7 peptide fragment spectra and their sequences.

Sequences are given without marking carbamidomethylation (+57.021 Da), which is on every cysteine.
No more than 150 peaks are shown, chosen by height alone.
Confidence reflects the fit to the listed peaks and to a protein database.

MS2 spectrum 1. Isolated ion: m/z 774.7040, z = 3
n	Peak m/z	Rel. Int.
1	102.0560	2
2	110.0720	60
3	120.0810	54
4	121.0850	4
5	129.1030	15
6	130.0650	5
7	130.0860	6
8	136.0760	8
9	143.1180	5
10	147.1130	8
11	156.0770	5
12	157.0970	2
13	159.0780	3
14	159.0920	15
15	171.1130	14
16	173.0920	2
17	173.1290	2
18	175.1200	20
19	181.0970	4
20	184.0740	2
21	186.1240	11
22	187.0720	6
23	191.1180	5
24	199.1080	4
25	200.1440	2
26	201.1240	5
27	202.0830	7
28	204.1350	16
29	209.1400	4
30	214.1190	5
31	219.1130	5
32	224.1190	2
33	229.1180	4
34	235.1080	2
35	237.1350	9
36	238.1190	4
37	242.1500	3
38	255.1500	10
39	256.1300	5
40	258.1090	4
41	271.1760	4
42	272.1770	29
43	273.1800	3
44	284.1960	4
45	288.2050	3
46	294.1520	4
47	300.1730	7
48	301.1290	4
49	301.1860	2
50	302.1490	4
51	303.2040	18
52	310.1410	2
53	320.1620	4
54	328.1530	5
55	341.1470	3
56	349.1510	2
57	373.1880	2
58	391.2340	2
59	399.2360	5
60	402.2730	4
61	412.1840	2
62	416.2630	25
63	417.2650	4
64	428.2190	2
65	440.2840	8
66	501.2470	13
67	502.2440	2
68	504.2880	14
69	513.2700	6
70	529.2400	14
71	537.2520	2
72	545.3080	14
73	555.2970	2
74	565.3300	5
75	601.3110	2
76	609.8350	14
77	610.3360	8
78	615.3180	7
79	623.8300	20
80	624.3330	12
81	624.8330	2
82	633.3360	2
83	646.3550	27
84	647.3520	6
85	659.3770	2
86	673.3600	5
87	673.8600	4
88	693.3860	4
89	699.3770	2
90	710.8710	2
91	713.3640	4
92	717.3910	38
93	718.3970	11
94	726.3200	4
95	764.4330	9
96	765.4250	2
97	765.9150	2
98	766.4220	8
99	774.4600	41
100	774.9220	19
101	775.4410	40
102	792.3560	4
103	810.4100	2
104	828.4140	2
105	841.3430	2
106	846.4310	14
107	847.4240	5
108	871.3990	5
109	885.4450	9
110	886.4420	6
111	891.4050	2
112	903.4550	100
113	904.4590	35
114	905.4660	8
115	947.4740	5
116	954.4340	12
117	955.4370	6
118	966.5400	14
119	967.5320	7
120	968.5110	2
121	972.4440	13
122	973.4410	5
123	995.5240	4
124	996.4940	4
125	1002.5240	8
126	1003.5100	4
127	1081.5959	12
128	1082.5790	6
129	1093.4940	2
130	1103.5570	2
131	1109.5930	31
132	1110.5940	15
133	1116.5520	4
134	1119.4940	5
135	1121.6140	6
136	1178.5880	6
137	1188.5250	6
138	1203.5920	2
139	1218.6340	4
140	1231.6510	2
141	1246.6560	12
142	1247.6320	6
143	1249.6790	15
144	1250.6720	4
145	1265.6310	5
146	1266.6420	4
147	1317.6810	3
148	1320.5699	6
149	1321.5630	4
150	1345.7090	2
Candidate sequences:
1. LDYHPSTGTFSNVGEATEGALR (0.99)
Elemental formula: C100H152N28O36
Error: -1.0 ppm
Stretches of unproven order: L1-D2, Y3-H4, P5-G8, G19-A20
Marked peaks:
y9 903.4550
H immonium 110.0720
F immonium 120.0810
y7 717.3910
y9+i 904.4590
y6 646.3550
y4 416.2630
y1 175.1200
int. VG-CO 129.1030
b4 529.2400
y8 846.4310
y5 545.3080
b9 972.4440
a4 501.2470
b9-H2O 954.4340
y7+i 718.3970
int. NV-CO 186.1240
y9-H2O 885.4450
y10 1002.5240
y9+2i 905.4660
Y immonium 136.0760
int. SN 202.0830
b9-H2O+i 955.4370
y9-H2O+i 886.4420
int. GE 187.0720
b11-H2O 1188.5250
b12 1320.5699
y4-NH3 399.2360
b10 1119.4940
b9+i 973.4410
int. NV 214.1190
a2 201.1240
b8 871.3990
y11 1116.5520
int. YH 301.1290
b12+i 1321.5630
y4+i 417.2650
b2 229.1180
F immonium+i 121.0850
y2-NH3 271.1760
int. GEA 258.1090
int. GAL 242.1500
int. TG 159.0780
y2 288.2050
int. AT 173.0920
y8-H2O 828.4140
y7-H2O 699.3770
int. VG 157.0970
y12 1203.5920
int. FSN 349.1510
E immonium 102.0560
int. SN-H2O 184.0740
int. FS 235.1080

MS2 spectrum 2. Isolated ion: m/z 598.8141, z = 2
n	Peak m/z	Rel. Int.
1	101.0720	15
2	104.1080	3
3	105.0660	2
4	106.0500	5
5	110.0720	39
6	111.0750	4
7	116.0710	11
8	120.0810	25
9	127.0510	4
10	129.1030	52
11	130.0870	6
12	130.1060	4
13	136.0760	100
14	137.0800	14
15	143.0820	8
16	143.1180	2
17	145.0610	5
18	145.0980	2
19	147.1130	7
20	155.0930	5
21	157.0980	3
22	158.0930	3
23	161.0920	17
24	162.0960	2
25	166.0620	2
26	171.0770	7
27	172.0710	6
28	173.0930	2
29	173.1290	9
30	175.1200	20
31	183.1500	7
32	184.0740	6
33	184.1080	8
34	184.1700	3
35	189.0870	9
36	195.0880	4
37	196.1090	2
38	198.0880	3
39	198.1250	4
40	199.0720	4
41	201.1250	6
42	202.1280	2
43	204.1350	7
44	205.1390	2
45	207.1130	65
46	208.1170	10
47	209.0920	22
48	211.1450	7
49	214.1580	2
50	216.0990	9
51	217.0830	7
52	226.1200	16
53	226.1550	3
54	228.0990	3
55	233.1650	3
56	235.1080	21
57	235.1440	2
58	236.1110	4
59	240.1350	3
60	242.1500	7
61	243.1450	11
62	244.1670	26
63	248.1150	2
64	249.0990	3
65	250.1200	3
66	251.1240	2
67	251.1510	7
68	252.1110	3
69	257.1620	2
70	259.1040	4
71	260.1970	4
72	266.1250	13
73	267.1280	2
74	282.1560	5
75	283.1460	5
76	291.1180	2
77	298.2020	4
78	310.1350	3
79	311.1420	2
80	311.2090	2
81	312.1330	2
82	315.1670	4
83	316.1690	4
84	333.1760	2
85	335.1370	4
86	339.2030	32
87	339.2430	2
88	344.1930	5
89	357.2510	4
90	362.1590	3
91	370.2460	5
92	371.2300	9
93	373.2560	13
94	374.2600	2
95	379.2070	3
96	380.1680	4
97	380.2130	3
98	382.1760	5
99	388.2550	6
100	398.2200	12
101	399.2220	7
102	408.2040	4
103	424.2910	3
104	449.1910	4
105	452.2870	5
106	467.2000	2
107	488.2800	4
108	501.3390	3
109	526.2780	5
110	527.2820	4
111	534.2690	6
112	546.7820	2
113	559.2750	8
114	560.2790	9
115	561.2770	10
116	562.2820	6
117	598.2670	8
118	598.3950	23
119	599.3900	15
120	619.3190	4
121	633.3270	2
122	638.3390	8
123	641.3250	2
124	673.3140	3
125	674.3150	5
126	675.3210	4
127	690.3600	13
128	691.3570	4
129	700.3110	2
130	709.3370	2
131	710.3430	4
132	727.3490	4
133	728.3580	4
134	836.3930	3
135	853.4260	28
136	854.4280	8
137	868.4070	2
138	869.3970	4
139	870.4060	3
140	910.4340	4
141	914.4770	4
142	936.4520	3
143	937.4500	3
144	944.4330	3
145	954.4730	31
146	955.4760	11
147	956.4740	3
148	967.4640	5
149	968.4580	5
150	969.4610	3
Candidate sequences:
1. NKTYAMDVVR (0.90)
Elemental formula: C51H85N15O16S
Error: +9.8 ppm
Stretches of unproven order: N1-K2
Marked peaks:
Y immonium 136.0760
y8 954.4730
y7 853.4260
y1 175.1200
b2-NH3 226.1200
Y immonium+i 137.0800
y6 690.3600
y3 373.2560
b2 243.1450
y8+i 955.4760
b5-H2O 560.2790
y7+i 854.4280
b3 344.1930
y6+i 691.3570
y5 619.3190
y4 488.2800
y1-NH3 158.0930
y8+2i 956.4740
y7-NH3 836.3930
y2-NH3 257.1620
y3+i 374.2600
b6 709.3370

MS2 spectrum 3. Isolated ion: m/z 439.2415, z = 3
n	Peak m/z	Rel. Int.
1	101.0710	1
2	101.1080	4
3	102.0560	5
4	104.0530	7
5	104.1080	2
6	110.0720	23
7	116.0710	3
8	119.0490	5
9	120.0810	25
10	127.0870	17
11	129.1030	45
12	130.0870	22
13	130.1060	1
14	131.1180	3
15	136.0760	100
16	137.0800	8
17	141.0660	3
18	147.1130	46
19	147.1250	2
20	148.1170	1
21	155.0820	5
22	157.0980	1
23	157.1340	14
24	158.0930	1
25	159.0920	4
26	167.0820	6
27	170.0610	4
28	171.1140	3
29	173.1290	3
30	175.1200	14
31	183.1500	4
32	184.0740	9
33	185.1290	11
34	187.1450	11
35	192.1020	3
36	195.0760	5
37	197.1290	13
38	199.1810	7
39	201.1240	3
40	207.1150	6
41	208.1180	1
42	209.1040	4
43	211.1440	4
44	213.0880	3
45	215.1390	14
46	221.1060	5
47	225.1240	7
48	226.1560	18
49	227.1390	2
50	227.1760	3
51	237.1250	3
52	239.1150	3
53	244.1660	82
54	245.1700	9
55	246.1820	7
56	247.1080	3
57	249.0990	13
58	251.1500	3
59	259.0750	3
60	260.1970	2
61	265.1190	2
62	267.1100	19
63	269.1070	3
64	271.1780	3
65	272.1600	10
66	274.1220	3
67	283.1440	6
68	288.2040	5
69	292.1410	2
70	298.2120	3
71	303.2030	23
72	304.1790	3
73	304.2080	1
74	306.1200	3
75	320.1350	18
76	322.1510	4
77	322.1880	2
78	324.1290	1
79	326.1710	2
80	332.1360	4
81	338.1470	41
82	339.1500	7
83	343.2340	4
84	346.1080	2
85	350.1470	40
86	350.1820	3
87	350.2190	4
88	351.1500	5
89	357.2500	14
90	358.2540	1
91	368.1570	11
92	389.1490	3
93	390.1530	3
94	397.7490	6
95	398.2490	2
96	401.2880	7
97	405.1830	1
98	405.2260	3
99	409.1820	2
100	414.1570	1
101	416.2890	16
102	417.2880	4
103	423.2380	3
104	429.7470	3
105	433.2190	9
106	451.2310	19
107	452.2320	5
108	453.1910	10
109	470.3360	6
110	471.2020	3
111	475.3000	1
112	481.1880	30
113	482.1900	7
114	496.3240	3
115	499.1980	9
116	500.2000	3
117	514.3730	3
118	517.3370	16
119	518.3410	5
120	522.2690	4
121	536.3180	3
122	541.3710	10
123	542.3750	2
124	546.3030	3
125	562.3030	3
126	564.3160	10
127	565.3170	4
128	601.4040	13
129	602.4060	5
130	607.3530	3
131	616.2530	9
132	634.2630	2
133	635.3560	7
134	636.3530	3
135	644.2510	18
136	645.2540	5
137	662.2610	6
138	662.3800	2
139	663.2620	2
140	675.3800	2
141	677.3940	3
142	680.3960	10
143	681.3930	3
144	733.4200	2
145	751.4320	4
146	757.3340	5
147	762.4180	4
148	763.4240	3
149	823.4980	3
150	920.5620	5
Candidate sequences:
1. ETHMYLALLPK (0.98)
Elemental formula: C61H98N14O16S
Error: +1.6 ppm
Stretches of unproven order: E1-H3
Marked peaks:
Y immonium 136.0760
y2 244.1660
y1 147.1130
y1-H2O 129.1030
b3-H2O 350.1470
b4-H2O 481.1880
H immonium 110.0720
y1-NH3 130.0870
b5-H2O 644.2510
y2-H2O 226.1560
int. LA-CO 157.1340
y3 357.2500
b3 368.1570
int. LA 185.1290
y5 541.3710
y2+i 245.1700
b4 499.1980
Y immonium+i 137.0800
int. LL-CO 199.1810
b4-H2O+i 482.1900
M immonium 104.0530
y4 470.3360
b5 662.2610
b3-H2O+i 351.1500
b6-H2O 757.3340
a1 102.0560
b5-H2O+i 645.2540
K immonium 101.1080
int. LP-CO 183.1500
int. LP 211.1440
b2-H2O 213.0880
int. HM 269.1070
int. LAL 298.2120
int. TH 239.1150
a4 471.2020
b4+i 500.2000
int. LL 227.1760
a5 634.2630
y2-NH3 227.1390
y5+i 542.3750
b5+i 663.2620
y1+i 148.1170
y1-H2O+i 130.1060
y3+i 358.2540

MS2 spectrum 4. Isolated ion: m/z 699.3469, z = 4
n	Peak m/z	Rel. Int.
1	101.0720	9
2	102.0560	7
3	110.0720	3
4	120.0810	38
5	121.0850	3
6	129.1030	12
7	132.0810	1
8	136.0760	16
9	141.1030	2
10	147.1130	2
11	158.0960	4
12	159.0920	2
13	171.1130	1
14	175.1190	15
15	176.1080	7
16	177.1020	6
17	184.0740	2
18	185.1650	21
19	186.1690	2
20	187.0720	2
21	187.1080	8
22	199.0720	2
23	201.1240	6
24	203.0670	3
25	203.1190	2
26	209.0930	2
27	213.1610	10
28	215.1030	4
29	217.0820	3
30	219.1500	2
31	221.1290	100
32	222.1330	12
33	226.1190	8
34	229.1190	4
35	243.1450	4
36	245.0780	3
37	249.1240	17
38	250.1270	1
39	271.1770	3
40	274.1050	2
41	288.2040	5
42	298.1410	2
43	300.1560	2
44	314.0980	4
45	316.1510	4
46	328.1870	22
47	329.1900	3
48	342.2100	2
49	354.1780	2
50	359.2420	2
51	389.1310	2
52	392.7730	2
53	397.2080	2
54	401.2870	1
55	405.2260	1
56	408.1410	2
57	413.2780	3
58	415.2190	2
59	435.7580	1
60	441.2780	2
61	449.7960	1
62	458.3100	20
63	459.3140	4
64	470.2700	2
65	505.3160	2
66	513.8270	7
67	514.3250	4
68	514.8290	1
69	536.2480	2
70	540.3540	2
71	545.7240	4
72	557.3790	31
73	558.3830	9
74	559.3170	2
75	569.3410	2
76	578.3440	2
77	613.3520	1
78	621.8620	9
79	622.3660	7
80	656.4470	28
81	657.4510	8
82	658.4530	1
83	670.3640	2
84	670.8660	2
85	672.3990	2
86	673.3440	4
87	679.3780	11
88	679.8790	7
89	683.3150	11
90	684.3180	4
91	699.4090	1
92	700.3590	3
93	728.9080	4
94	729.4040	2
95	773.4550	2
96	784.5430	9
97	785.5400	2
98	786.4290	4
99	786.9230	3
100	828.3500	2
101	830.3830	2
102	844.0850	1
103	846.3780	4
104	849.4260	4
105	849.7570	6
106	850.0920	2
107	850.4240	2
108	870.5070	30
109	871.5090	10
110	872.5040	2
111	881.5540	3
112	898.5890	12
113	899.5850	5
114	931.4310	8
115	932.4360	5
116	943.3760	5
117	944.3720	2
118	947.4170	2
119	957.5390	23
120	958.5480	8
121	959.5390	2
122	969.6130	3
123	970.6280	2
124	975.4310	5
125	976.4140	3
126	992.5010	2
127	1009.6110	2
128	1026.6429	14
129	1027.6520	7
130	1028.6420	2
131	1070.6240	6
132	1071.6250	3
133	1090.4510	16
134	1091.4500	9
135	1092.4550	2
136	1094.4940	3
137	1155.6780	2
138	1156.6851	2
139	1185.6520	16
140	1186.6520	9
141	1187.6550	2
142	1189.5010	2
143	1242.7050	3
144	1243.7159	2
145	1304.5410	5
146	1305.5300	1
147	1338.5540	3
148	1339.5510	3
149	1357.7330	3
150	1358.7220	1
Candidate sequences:
1. TFFTRYDYEDVDSEGANKVVGILR (0.99)
Elemental formula: C125H188N32O41
Error: -0.9 ppm
Stretches of unproven order: T1-F2, F3-D7
Marked peaks:
a2 221.1290
F immonium 120.0810
y5 557.3790
y6 656.4470
y4 458.3100
b2 249.1240
Y immonium 136.0760
y1 175.1190
y10 1026.6429
a2+i 222.1330
y8 898.5890
y13²⁺ 679.3780
y12²⁺ 621.8620
y5+i 558.3830
y7 784.5430
int. DV-CO 187.1080
b7 931.4310
y6+i 657.4510
y10²⁺ 513.8270
y13²⁺+i 679.8790
E immonium 102.0560
y10+i 1027.6520
y12²⁺+i 622.3660
y22³⁺+i 849.7570
b7+i 932.4360
y8+i 899.5850
y2 288.2040
int. DV 215.1030
y22³⁺ 849.4260
y14²⁺ 728.9080
int. NK 243.1450
y10²⁺+i 514.3250
y4+i 459.3140
y15²⁺ 786.4290
y2-NH3 271.1770
y9 969.6130
int. ED 245.0780
b10 1338.5540
int. SE 217.0820
int. DS 203.0670
y12 1242.7050
b10+i 1339.5510
y13 1357.7330
y8-NH3 881.5540
F immonium+i 121.0850
b8 1094.4940
y13-NH3²⁺ 670.8660
y4-NH3 441.2780
y22³⁺+2i 850.0920
y14²⁺+i 729.4040
y10-NH3 1009.6110
y7²⁺ 392.7730
int. SE-H2O 199.0720
y11 1155.6780
int. SEG 274.1050
int. EG 187.0720
y11+i 1156.6851
y22³⁺+3i 850.4240
y7+i 785.5400
y13-H2O²⁺ 670.3640
int. TRYD 536.2480
y11²⁺ 578.3440
y11-H2O²⁺ 569.3410
y10-NH3²⁺ 505.3160
y5-NH3 540.3540
y12+i 1243.7159
int. DYE 408.1410
int. DSEG 389.1310
y3 401.2870
b2+i 250.1270
int. FTR 405.2260
y6+2i 658.4530
int. GI 171.1130
y12-NH3²⁺ 613.3520
y8²⁺ 449.7960
y10²⁺+2i 514.8290

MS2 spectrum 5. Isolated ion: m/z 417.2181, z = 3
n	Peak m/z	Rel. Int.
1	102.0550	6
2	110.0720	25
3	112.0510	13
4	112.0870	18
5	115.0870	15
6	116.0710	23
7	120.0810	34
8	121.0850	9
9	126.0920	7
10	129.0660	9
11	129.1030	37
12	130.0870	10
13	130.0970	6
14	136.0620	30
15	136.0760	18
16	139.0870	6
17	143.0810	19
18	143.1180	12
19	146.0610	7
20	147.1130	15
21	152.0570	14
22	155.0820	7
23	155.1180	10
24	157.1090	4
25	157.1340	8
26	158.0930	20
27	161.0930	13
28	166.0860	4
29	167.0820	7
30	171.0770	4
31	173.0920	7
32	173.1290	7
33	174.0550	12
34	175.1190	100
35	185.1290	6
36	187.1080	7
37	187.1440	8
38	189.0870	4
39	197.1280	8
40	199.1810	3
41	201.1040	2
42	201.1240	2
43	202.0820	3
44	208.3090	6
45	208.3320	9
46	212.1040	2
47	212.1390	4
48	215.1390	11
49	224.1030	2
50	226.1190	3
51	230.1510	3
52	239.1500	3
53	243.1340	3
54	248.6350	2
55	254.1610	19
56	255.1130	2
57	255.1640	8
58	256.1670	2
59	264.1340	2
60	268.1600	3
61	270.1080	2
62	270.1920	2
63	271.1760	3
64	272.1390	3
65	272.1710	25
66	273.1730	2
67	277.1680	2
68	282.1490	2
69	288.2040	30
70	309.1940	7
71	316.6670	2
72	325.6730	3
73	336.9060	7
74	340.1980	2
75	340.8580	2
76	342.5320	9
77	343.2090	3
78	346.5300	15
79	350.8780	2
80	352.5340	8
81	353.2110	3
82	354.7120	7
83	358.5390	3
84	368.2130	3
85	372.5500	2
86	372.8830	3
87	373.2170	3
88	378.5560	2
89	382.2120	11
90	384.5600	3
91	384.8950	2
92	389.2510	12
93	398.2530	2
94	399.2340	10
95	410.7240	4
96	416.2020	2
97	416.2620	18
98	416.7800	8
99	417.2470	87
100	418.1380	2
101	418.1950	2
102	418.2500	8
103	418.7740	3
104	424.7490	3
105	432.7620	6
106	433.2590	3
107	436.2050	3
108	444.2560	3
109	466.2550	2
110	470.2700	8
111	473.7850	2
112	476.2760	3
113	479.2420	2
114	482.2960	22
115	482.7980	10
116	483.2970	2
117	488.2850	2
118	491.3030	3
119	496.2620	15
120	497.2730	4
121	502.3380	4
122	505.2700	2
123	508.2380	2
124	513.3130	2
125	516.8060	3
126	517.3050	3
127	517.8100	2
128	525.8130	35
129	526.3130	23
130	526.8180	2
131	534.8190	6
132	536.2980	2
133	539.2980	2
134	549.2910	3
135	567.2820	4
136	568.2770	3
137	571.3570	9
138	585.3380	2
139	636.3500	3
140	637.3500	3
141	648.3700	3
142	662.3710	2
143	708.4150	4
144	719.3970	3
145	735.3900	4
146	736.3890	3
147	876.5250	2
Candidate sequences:
1. TSVRHS[+79.9663]LTLR (0.99)
Elemental formula: C49H89N18O18P
Error: -1.2 ppm
Stretches of unproven order: T1-S2, V3-R4, H5-S6
Marked peaks:
y1 175.1190
y9-H3PO4²⁺ 525.8130
y2 288.2040
H immonium 110.0720
y9-H3PO4²⁺+i 526.3130
y8-H3PO4²⁺ 482.2960
y1-NH3 158.0930
R-NH3 immonium 112.0870
a4 416.2620
a2 161.0930
y3 389.2510
b7-H3PO4²⁺ 382.2120
y8-H3PO4²⁺+i 482.7980
y5-H3PO4 571.3570
y6-H3PO4²⁺ 354.7120
y7-H3PO4²⁺ 432.7620
b2 189.0870
y6-H3PO4 708.4150
y1-H2O 157.1090
b2-H2O 171.0770
y4 502.3380
parent-H3PO4³⁺ 384.5600
b4 444.2560
y2-NH3 271.1760
b6-H3PO4²⁺ 325.6730
int. SVR 343.2090
parent-H3PO4³⁺+i 384.8950
y8-H3PO4²⁺+2i 483.2970
y9-H3PO4²⁺+2i 526.8180
y2-H2O 270.1920

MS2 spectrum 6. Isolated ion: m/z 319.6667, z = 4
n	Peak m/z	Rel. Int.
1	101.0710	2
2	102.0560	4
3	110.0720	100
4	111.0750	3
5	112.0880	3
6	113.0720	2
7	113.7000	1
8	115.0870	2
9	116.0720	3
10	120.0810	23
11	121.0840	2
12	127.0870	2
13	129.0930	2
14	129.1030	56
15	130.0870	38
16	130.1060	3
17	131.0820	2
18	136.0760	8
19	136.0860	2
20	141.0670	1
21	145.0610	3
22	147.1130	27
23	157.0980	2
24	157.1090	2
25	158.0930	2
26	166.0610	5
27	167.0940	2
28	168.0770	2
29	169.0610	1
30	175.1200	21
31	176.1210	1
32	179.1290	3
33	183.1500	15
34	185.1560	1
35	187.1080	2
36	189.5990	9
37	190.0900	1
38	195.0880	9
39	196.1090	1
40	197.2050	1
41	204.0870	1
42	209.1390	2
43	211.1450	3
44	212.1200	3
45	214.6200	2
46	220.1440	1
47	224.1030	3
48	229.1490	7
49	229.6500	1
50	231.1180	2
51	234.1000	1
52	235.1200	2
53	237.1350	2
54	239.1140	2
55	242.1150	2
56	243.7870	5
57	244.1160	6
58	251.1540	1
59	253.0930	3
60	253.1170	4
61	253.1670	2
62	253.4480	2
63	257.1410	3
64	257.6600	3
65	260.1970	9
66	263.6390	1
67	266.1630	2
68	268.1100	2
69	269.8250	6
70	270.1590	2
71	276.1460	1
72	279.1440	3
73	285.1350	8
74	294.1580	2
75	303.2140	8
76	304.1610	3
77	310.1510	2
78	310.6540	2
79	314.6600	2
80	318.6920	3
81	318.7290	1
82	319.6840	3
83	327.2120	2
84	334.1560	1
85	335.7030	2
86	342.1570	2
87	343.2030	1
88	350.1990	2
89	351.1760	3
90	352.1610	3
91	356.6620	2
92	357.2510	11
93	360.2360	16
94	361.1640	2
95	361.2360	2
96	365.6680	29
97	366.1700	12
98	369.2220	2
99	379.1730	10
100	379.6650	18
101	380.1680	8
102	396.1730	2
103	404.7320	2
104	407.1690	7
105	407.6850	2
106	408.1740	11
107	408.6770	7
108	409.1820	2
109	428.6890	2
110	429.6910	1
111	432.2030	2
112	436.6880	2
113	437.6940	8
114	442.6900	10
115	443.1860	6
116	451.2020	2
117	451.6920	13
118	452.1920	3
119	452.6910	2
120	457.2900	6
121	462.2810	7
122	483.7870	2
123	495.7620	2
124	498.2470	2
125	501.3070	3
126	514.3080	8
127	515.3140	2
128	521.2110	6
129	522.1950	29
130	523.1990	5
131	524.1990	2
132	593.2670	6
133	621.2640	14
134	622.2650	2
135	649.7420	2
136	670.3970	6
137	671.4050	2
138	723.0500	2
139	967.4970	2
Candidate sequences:
1. QGTHDVHGSPLK (0.90)
Elemental formula: C54H86N18O18
Error: +0.7 ppm
Stretches of unproven order: Q1-D5, V6-H7, G8-S9
Marked peaks:
H immonium 110.0720
y1-H2O 129.1030
y1-NH3 130.0870
b5-NH3 522.1950
y1 147.1130
b7-NH3²⁺ 379.6650
int. PL-CO 183.1500
b6-NH3 621.2640
b9-NH3²⁺ 451.6920
y3 357.2510
b8-NH3²⁺ 408.1740
b7-H2O²⁺ 379.1730
int. HG 195.0880
y2 260.1970
b7-NH3²⁺+i 380.1680
b8-NH3²⁺+i 408.6770
b4-NH3 407.1690
b5-H2O 521.2110
b5-NH3+i 523.1990
int. PL 211.1450
H immonium+i 111.0750
y3²⁺ 179.1290
int. GSP-H2O 224.1030
int. HD 253.0930
int. GS 145.0610
b9-NH3²⁺+i 452.1920
y5 501.3070
y1-H2O+i 130.1060
int. HDV 352.1610
a2 158.0930
int. TH 239.1140
a1 101.0710
int. DVHG 409.1820
int. VH 237.1350
int. VH-CO 209.1390
int. HG-CO 167.0940
b9-H2O²⁺ 451.2020
y7²⁺ 369.2220
b2-H2O 168.0770
b8-H2O²⁺ 407.6850
int. GSP 242.1150
b6-NH3+i 622.2650
b5-NH3+2i 524.1990
int. VHG 294.1580
b9-NH3²⁺+2i 452.6910
b2-NH3 169.0610
b4-NH3²⁺ 204.0870
y5²⁺ 251.1540

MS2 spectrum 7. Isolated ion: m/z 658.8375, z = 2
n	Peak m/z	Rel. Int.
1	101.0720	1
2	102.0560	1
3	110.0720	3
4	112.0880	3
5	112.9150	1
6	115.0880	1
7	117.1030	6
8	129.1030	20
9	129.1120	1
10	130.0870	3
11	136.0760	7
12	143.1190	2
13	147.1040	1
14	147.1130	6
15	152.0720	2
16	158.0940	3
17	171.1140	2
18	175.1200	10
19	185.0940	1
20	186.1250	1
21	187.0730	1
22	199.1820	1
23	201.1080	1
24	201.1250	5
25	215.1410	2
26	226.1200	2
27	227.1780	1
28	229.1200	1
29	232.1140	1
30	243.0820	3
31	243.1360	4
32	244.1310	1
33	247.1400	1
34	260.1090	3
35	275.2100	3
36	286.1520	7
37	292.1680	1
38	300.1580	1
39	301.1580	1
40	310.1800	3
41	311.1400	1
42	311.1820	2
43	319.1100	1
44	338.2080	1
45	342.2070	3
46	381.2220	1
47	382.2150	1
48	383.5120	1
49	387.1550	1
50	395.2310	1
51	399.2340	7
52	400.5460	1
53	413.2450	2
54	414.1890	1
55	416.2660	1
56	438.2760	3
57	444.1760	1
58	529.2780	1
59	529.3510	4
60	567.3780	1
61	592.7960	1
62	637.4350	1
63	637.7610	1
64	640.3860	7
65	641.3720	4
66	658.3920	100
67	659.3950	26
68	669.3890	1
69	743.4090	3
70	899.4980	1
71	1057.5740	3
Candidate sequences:
1. VCGTGVYAAYKK (0.99)
Elemental formula: C59H93N15O17S
Error: +0.8 ppm
Stretches of unproven order: V1-C2, G3-T4, G5-V6, Y7-A9
Marked peaks:
y1-H2O 129.1030
Y immonium 136.0760
y1 147.1130
y10 1057.5740
b2 260.1090
y1-NH3 130.0870
y2 275.2100
y3 438.2760
y6 743.4090
a2 232.1140
int. CGT 319.1100
y8 899.4980
y10²⁺ 529.2780

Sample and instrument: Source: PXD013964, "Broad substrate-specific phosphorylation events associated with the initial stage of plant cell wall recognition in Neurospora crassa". Species sampled: Neurospora crassa. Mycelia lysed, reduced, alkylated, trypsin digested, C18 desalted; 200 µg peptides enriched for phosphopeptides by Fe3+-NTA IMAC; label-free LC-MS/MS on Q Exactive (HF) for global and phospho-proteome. Proteins were proteolysed with trypsin.